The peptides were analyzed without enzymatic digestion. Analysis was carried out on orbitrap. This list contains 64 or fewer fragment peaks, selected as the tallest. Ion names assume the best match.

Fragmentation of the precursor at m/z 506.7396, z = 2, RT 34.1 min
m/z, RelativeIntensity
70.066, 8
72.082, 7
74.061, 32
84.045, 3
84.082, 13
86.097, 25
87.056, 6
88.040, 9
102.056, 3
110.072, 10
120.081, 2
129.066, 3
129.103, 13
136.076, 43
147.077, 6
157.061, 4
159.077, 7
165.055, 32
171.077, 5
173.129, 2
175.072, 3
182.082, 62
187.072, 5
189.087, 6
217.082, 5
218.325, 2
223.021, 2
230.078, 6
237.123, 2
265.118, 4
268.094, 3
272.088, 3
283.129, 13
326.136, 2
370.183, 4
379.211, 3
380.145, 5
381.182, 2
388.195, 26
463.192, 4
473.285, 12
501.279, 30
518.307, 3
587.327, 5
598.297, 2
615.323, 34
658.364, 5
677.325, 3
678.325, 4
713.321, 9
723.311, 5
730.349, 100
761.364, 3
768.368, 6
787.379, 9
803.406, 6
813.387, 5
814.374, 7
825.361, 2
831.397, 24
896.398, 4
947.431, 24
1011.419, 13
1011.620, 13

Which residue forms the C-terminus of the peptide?
Y, tyrosine.

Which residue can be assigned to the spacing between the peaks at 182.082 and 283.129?
Spacing 101.047 -> threonine (T), residue mass 101.048.

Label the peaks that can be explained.
y1 +Y: 182.08
y2 +T: 283.13
b4: 388.20
b5 +L: 501.28
b6 +N: 615.32
b7 +D: 730.35
b8 +T: 831.40
y2-H2O: 265.12
y3-H2O: 380.15
b4-H2O: 370.18
b6-NH3: 598.30
b7-NH3: 713.32
b8-H2O: 813.39
b8-NH3: 814.37
a5: 473.29
a6: 587.33
a8: 803.41
internal SS-CO: 147.08
internal SS-H2O: 157.06
internal SS: 175.07
internal DT-CO: 189.09
internal DT: 217.08
internal ND: 230.08
immonium T: 74.06
immonium L/I: 86.10
immonium N: 87.06
immonium D: 88.04
immonium Y: 136.08

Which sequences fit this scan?
RGSSLNDTY (99%)

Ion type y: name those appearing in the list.
y1 and y2.

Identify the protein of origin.
E3 ubiquitin-protein ligase MARCHF7 (MARCHF7, Q9H992), residues 29 to 37.

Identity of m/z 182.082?
m/z 182.082 represents y1, namely the last residue (Y), charge 1+.

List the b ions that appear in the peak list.
b4, b5, b6, b7 and b8.